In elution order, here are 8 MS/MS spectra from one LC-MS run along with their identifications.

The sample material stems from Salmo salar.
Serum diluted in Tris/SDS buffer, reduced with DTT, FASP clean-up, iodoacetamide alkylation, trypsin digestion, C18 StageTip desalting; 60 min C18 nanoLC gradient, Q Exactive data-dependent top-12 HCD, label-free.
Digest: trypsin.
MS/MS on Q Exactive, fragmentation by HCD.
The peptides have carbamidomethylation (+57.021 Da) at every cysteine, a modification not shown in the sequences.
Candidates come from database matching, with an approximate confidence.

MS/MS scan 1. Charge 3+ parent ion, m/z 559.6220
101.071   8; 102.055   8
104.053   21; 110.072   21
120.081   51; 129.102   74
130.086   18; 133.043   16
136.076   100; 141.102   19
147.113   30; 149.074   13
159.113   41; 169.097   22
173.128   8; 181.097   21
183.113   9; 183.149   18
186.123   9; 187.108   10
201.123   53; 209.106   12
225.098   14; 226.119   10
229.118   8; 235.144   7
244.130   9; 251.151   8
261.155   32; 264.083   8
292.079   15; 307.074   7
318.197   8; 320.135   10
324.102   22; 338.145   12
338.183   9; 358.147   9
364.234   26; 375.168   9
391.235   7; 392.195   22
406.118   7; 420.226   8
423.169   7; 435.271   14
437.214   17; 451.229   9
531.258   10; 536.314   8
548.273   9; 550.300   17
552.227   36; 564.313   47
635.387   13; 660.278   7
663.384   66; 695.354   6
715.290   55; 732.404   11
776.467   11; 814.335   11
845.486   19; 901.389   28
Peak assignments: 147.11 [y_1 +K]; 261.16 [y_2 +N]; 392.20 [y_3 +M]; 552.23 [y_4 +C]; 715.29 [y_5 +Y]; 358.15 [y_5(2+)]; 901.39 [y_7 +SV]; 364.23 [b_3 +ILH]; 435.27 [b_4 +A]; 564.31 [b_5 +E]; 663.38 [b_6 +V]; 776.47 [b_7 +I]; 129.10 [y_1-H2O]; 130.09 [y_1-NH3]; 244.13 [y_2-NH3]; 375.17 [y_3-NH3]; 548.27 [y_9-H2O(2+)]; 845.49 [b_8-H2O]; 635.39 [a_6]; 159.11 [SV-CO internal]; 169.10 [SV-H2O internal]; 173.13 [IS-CO internal]; 183.11 [IS-H2O internal]; 187.11 [SV internal]; 201.12 [IS internal]; 229.12 [EV internal]; 251.15 [LH internal]; 264.08 [CM-CO internal]; 292.08 [CM internal]; 320.14 [HAE-H2O internal]; 324.10 [YC internal]; 338.15 [HAE internal]; 406.12 [CMN internal]; 423.17 [VYC internal]; 437.21 [HAEV internal]; 451.23 [LHAE internal]; 102.06 [immonium E]; 104.05 [immonium M]; 110.07 [immonium H]; 133.04 [immonium C(cam)]; 136.08 [immonium Y]
Peptide call: ILHAEVISVYCMNK
Reliability: near certain
PTMs: only the fixed ones; Elemental formula: C74H121N19O21S2; Theoretical neutral mass: 1675.8426 Da; Matched intensity: 77%; Backbone bonds with an ion: 10 of 13

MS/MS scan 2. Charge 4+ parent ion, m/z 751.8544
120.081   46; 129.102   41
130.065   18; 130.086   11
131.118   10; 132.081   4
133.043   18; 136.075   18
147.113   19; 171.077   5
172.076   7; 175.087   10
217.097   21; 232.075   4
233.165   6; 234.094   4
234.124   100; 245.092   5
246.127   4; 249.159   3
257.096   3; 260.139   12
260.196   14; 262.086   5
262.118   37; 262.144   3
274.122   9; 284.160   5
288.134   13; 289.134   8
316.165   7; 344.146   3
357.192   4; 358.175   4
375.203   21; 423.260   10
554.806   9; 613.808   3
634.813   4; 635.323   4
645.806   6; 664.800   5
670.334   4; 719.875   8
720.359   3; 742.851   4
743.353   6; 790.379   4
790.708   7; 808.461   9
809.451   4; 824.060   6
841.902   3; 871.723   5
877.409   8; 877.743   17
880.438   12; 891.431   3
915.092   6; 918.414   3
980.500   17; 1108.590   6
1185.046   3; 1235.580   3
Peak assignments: 147.11 [y_1 +K]; 260.20 [y_2 +L]; 423.26 [y_3 +Y]; 808.46 [y_8]; 980.50 [y_10 +GD]; 1108.59 [y_11 +K]; 554.81 [y_11(2+)]; 634.81 [y_12(2+) +C]; 670.33 [y_13(2+) +A]; 719.88 [y_14(2+) +V]; 841.90 [y_16(2+) +ED]; 891.43 [y_17(2+) +V]; 1185.05 [y_23(2+)]; 790.38 [y_23(3+)]; 1235.58 [y_24(2+) +T]; 824.06 [y_24(3+)]; 877.41 [y_25(3+) +C]; 915.09 [y_26(3+) +L]; 262.12 [b_2 +NF]; 375.20 [b_3 +L]; 129.10 [y_1-H2O]; 130.09 [y_1-NH3]; 245.09 [b_2-NH3]; 357.19 [b_3-H2O]; 358.18 [b_3-NH3]; 234.12 [a_2]; 232.08 [AC internal]; 246.13 [LC-CO internal]; 262.09 [CT internal]; 274.12 [LC internal]; 289.13 [CK internal]; 344.15 [VED internal]; 120.08 [immonium F]; 133.04 [immonium C(cam)]; 136.08 [immonium Y]; 790.71 [y_23(3+) iso1]; 877.74 [y_25(3+) iso1]
Peptide call: NFLCTGGTEDKVEDVACKGDSGGALYLK
Reliability: near certain
PTMs: only the fixed ones; Elemental formula: C127H202N34O46S2; Theoretical neutral mass: 3003.3954 Da; Matched intensity: 73%; Backbone bonds with an ion: 15 of 27

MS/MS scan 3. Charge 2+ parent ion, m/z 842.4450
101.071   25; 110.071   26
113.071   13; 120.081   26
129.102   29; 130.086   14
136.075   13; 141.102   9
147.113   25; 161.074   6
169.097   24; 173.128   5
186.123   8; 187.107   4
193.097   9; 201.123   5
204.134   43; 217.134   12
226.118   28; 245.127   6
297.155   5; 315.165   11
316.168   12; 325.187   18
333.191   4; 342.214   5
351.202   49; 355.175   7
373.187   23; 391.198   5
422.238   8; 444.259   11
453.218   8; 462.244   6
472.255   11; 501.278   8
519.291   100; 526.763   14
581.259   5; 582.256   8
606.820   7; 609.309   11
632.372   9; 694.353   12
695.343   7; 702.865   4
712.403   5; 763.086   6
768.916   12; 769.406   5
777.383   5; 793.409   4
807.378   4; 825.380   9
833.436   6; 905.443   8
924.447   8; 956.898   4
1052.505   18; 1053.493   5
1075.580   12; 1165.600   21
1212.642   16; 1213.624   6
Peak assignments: 147.11 [y_1 +K]; 204.13 [y_2 +G]; 351.20 [y_3 +F]; 422.24 [y_4 +A]; 519.29 [y_5 +P]; 632.37 [y_6 +I]; 1075.58 [y_10]; 1212.64 [y_11 +H]; 606.82 [y_11(2+)]; 768.92 [y_14(2+) +PQV]; 245.13 [b_2 +FP]; 373.19 [b_3 +Q]; 472.26 [b_4 +V]; 609.31 [b_5 +H]; 825.38 [b_7 +SE]; 924.45 [b_8 +V]; 1052.51 [b_9 +Q]; 526.76 [b_9(2+)]; 1165.60 [b_10 +I]; 769.41 [b_14(2+)]; 129.10 [y_1-H2O]; 130.09 [y_1-NH3]; 186.12 [y_2-H2O]; 187.11 [y_2-NH3]; 333.19 [y_3-H2O]; 355.18 [b_3-H2O]; 807.38 [b_7-H2O]; 217.13 [a_2]; 444.26 [a_4]; 833.44 [parent-H2O(2+)]; 141.10 [PA-CO internal]; 169.10 [PA internal]; 226.12 [PQ internal]; 325.19 [PQV internal]; 462.24 [PQVH internal]; 101.07 [immonium Q]; 110.07 [immonium H]; 120.08 [immonium F]
Peptide call: FPQVHSEVQIPAFGK
Reliability: near certain
PTMs: none; Elemental formula: C79H118N20O21; Theoretical neutral mass: 1682.8780 Da; Matched intensity: 79%; Backbone bonds with an ion: 13 of 14

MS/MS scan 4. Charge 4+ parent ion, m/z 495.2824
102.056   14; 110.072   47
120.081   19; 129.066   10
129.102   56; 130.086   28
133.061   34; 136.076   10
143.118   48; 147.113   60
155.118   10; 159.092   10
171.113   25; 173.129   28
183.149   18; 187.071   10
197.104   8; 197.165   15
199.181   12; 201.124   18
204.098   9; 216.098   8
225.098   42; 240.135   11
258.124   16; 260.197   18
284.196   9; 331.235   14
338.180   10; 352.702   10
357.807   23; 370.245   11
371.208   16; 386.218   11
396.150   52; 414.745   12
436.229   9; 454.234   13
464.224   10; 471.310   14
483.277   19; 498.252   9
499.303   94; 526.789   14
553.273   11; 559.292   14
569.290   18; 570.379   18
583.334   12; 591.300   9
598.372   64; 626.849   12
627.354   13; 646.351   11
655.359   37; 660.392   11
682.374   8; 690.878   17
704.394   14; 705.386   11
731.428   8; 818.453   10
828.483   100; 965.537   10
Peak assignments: 147.11 [y_1 +K]; 260.20 [y_2 +L]; 331.24 [y_3 +A]; 660.39 [y_6 +SLE]; 731.43 [y_7 +A]; 828.48 [y_8 +P]; 414.75 [y_8(2+)]; 965.54 [y_9 +H]; 483.28 [y_9(2+)]; 526.79 [y_10(2+) +S]; 583.33 [y_11(2+) +L]; 626.85 [y_12(2+) +S]; 655.36 [y_13(2+) +G]; 690.88 [y_14(2+) +A]; 386.22 [b_3 +KWA]; 499.30 [b_4 +L]; 598.37 [b_5 +V]; 129.10 [y_1-H2O]; 130.09 [y_1-NH3]; 646.35 [y_13-H2O(2+)]; 471.31 [a_4]; 570.38 [a_5]; 129.07 [AG internal]; 143.12 [VA-CO internal]; 171.11 [VA internal]; 173.13 [SL-CO internal]; 197.10 [SH-CO internal]; 201.12 [SL internal]; 216.10 [AGS internal]; 225.10 [SH internal]; 258.12 [WA internal]; 284.20 [ALV internal]; 338.18 [LSH internal]; 371.21 [WAL internal]; 498.25 [PASLE internal]; 569.29 [PASLEA internal]; 102.06 [immonium E]; 110.07 [immonium H]; 159.09 [immonium W]; 627.35 [y_12(2+) iso1]
Peptide call: KWALVAGSLSHPASLEALK
Reliability: near certain
PTMs: none; Elemental formula: C91H148N24O25; Theoretical neutral mass: 1977.1047 Da; Matched intensity: 74%; Backbone bonds with an ion: 14 of 18

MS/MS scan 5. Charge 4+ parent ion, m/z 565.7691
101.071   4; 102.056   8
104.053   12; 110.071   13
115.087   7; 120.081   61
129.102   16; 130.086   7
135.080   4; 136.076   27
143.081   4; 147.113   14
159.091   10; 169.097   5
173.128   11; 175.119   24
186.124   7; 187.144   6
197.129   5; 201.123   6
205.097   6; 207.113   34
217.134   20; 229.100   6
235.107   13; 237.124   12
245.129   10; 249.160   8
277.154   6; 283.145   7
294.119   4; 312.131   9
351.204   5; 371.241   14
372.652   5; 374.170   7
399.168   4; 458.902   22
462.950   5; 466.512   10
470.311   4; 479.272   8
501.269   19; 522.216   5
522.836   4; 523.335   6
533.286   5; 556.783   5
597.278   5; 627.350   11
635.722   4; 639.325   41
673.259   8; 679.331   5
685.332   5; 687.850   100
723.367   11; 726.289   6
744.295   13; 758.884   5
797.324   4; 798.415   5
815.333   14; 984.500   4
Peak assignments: 175.12 [y_1 +R]; 501.27 [y_7(2+)]; 639.33 [y_9(2+) +FE]; 687.85 [y_10(2+) +P]; 458.90 [y_10(3+)]; 723.37 [y_11(2+) +A]; 758.88 [y_12(2+) +A]; 312.13 [b_3 +SSH]; 673.26 [b_6 +MTE]; 744.30 [b_7 +A]; 372.65 [b_7(2+)]; 815.33 [b_8 +A]; 685.33 [y_5-NH3]; 798.42 [y_6-NH3]; 984.50 [y_7-NH3]; 556.78 [y_8-H2O(2+)]; 679.33 [y_10-NH3(2+)]; 294.12 [b_3-H2O]; 726.29 [b_7-H2O]; 797.32 [b_8-H2O]; 399.17 [b_8-H2O(2+)]; 115.09 [AA-CO internal]; 143.08 [AA internal]; 169.10 [AP internal]; 217.13 [PF-CO internal]; 245.13 [PF internal]; 374.17 [PFE internal]; 101.07 [immonium Q]; 102.06 [immonium E]; 104.05 [immonium M]; 110.07 [immonium H]; 120.08 [immonium F]; 159.09 [immonium W]
Peptide call: SSHMTEAAAPFEWLNEQRR
Reliability: very likely
PTMs: none; Elemental formula: C97H146N30O31S; Theoretical neutral mass: 2259.0491 Da; Matched intensity: 63%; Backbone bonds with an ion: 8 of 18

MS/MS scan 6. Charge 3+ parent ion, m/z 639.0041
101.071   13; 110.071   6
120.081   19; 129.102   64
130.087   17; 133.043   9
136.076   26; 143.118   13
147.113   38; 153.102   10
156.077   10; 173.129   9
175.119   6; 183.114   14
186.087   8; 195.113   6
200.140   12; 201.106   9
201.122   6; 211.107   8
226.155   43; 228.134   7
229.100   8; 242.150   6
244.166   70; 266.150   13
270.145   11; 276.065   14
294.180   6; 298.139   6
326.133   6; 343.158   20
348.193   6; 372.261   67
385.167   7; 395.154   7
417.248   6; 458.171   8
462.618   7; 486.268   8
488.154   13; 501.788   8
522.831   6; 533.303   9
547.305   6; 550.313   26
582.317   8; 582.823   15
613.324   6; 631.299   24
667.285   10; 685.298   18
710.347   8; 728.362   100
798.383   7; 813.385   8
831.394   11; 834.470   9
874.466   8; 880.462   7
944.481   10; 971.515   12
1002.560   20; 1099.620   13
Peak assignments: 147.11 [y_1 +K]; 372.26 [y_3 +PK]; 834.47 [y_7]; 1002.56 [y_9 +PA]; 501.79 [y_9(2+)]; 1099.62 [y_10 +P]; 550.31 [y_10(2+)]; 228.13 [b_2 +QV]; 343.16 [b_3 +D]; 129.10 [y_1-H2O]; 130.09 [y_1-NH3]; 211.11 [b_2-NH3]; 326.13 [b_3-NH3]; 685.30 [b_6-H2O]; 798.38 [b_7-H2O]; 101.07 [a_1]; 200.14 [a_2]; 266.15 [PPA internal]; 270.15 [PAT internal]; 348.19 [TFV internal]; 120.08 [immonium F]; 133.04 [immonium C(cam)]
Peptide call: QVDCLSLPPATFVDPKK
Reliability: very likely
PTMs: only the fixed ones; Elemental formula: C86H139N21O26S; Theoretical neutral mass: 1913.9921 Da; Matched intensity: 42%; Backbone bonds with an ion: 7 of 16

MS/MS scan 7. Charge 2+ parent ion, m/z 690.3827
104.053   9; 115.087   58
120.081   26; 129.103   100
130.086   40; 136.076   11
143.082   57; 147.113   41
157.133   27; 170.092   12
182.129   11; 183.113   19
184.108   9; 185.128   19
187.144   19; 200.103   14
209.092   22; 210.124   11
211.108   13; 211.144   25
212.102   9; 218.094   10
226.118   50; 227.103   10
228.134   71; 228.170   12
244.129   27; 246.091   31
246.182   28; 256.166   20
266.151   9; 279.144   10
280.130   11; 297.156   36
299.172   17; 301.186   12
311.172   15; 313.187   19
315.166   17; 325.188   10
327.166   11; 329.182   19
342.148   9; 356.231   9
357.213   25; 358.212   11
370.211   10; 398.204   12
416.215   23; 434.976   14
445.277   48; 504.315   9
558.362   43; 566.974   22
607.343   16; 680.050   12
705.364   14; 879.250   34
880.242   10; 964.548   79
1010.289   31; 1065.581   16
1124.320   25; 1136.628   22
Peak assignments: 147.11 [y_1 +K]; 607.34 [y_5]; 964.55 [y_8 +PFL]; 1136.63 [y_10 +AT]; 244.13 [b_2 +DK]; 315.17 [b_3 +A]; 416.22 [b_4 +T]; 129.10 [y_1-H2O]; 130.09 [y_1-NH3]; 226.12 [b_2-H2O]; 227.10 [b_2-NH3]; 297.16 [b_3-H2O]; 398.20 [b_4-H2O]; 301.19 [KAT internal]; 358.21 [PFL internal]; 705.36 [PFLFEA internal]; 120.08 [immonium F]
Peptide call: DKATPFLFEALK
Reliability: very likely
PTMs: none; Elemental formula: C66H102N14O18; Theoretical neutral mass: 1378.7497 Da; Matched intensity: 36%; Backbone bonds with an ion: 5 of 11

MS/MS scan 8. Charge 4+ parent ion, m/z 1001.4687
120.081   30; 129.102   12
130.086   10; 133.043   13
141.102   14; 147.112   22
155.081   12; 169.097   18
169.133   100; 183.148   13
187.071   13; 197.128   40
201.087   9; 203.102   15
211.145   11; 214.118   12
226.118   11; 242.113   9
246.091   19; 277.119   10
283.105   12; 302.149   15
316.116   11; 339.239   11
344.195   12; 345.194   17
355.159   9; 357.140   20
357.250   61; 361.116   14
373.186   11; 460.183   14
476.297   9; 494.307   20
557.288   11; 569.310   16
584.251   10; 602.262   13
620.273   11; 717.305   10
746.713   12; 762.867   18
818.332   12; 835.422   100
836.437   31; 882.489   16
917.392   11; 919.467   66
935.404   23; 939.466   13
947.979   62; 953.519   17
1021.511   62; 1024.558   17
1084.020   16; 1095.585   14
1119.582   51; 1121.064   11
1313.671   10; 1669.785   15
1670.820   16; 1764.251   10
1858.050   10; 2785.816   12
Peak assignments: 147.11 [y_1 +K]; 357.25 [y_3 +PL]; 494.31 [y_4 +H]; 882.49 [y_7 +MEK]; 953.52 [y_8 +A]; 1024.56 [y_9 +A]; 1095.59 [y_10 +A]; 835.42 [y_16(2+)]; 557.29 [y_16(3+)]; 919.47 [y_18(2+) +PA]; 947.98 [y_19(2+) +G]; 1021.51 [y_20(2+) +F]; 1119.58 [y_22(2+) +PV]; 746.71 [y_22(3+)]; 203.10 [b_2 +TT]; 620.27 [b_6]; 935.40 [b_9 +SEV]; 129.10 [y_1-H2O]; 130.09 [y_1-NH3]; 339.24 [y_3-H2O]; 476.30 [y_4-H2O]; 939.47 [y_19-NH3(2+)]; 242.11 [b_3-H2O]; 602.26 [b_6-H2O]; 818.33 [b_8-H2O]; 917.39 [b_9-H2O]; 141.10 [PA-CO internal]; 155.08 [GP internal]; 169.10 [PA internal]; 169.13 [PV-CO internal]; 183.15 [PL-CO internal]; 187.07 [DA internal]; 197.13 [PV internal]; 201.09 [AE internal]; 211.15 [PL internal]; 214.12 [VN internal]; 226.12 [GPA internal]; 246.09 [NM internal]; 302.15 [FGP internal]; 316.12 [DAE internal]; 344.20 [PVF internal]; 357.14 [PGSD internal]; 361.12 [NMD internal]; 373.19 [FGPA internal]; 460.18 [VNMD internal]; 569.31 [PVFGPA internal]; 120.08 [immonium F]; 133.04 [immonium C(cam)]
Peptide call: TTGCSLSEVVNMDAEGNPVFGPAPGSDAFAAAMEKHPLK
Reliability: very likely
PTMs: only the fixed ones; Elemental formula: C172H268N46O58S3; Theoretical neutral mass: 4001.8598 Da; Matched intensity: 84%; Backbone bonds with an ion: 15 of 38